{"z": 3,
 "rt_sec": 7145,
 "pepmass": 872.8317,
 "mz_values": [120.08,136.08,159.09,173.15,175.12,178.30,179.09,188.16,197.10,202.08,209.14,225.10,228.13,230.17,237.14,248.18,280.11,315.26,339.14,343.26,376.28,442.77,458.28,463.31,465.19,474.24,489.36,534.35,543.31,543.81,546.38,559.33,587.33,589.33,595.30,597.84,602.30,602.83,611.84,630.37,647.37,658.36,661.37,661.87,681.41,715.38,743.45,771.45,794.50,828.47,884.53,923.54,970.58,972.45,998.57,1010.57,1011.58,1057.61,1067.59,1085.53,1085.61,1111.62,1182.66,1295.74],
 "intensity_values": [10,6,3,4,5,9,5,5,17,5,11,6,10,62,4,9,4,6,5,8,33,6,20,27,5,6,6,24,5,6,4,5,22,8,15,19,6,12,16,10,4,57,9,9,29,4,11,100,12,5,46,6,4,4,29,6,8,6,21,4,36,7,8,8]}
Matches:
* (tmt)-IDEALINSHVLATSEIFASK(tmt) | 99%
Mods: a TMT 6/10/11-plex tag on the N-terminus and a TMT 6/10/11-plex tag on K20
Elemental formula: C112[13C]8H196N26[15N]2O36
Theoretical neutral mass: 2615.4576 Da
Precursor mass error: +6.0 ppm
Matched intensity: 81%
Taxon: Mus musculus
Order not fixed by the main ion series: none
Assigned peaks: 120.08 imm. F, 197.10 SH-28 internal, 202.08 NS internal, 209.14 HV-28 internal, 225.10 SH internal, 228.13 IN internal, 230.17 tag ion, 237.14 HV internal, 315.26 a1, 339.14 NSH internal, 343.26 b1, 376.28 y1, 458.28 b2, 463.31 y2, 534.35 y3, 559.33 a3, 587.33 b3, 602.83 b9-18^2+, 611.84 b9^2+, 630.37 a4, 658.36 b4, 661.37 b10^2+, 661.87 b10^2+ isotope, 681.41 y4, 743.45 a5, 771.45 b5, 794.50 y5, 884.53 b6, 923.54 y6, 970.58 a7, 998.57 b7, 1010.57 y7, 1057.61 a8, 1067.59 b8-18, 1085.61 b8, 1111.62 y8, 1182.66 y9, 1295.74 y10

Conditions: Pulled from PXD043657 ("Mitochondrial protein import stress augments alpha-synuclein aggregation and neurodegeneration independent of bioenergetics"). The biological material was derived from Mus musculus. The sample: material: spinal cord, Triton X-100 insoluble fraction; extract: 0.5% Triton X-100 insoluble fraction. Digestion: trypsin. Instrument: Orbitrap Fusion Lumos.